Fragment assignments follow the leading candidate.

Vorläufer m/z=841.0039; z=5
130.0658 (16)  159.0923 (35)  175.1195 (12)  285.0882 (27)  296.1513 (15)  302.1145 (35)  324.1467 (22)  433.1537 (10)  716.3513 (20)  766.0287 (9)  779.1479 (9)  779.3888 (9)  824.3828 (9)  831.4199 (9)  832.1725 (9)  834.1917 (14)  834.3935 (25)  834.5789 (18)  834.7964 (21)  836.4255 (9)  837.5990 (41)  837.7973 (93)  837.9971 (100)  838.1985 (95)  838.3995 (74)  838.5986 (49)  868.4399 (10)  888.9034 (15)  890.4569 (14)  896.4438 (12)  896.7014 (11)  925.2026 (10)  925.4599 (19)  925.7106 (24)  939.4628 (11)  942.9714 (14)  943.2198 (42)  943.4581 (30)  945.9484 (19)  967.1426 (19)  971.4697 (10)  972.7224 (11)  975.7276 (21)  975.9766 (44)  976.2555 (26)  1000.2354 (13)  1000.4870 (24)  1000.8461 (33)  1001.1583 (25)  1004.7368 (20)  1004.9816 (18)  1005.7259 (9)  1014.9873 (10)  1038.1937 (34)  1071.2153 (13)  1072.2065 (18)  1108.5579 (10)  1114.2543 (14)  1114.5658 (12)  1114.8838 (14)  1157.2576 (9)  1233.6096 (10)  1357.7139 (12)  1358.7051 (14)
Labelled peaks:
- y(1) +R, 175.1195
- y(12)^2+, 716.3513
- y(14)^2+ +TD, 824.3828
- y(15)^2+ +E, 888.9034
- y(25)^3+, 1000.4870
- y(26)^3+ +L, 1038.1937
- y(27)^3+ +V, 1071.2153
- b(2) +WD, 302.1145
- b(3) +M, 433.1537
- p-NH3^5+, 837.5990
- imm. W, 159.0923
- p-NH3^5+ iso1, 837.7973
- p-NH3^5+ iso2, 837.9971
- p-NH3^5+ iso3, 838.1985
ID: WDMADNEQVLTTEHEKKQKLETDAMFRLEHGEADR, very likely
Chemical formula: C178H278N52O62S2
Intensity explained: 37%
Cleavages seen: 9 of 34
Protein: Probable splicing factor YJU2B (YJU2B, P13994)
Protein positions: 122-156
Species: Homo sapiens
Residues whose order the peaks leave open: W1-D2, A4-Q8, T11-L20, T22-D23, A24-D34

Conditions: This one is from Homo sapiens. Proteins were digested with trypsin. Dissociation method: HCD.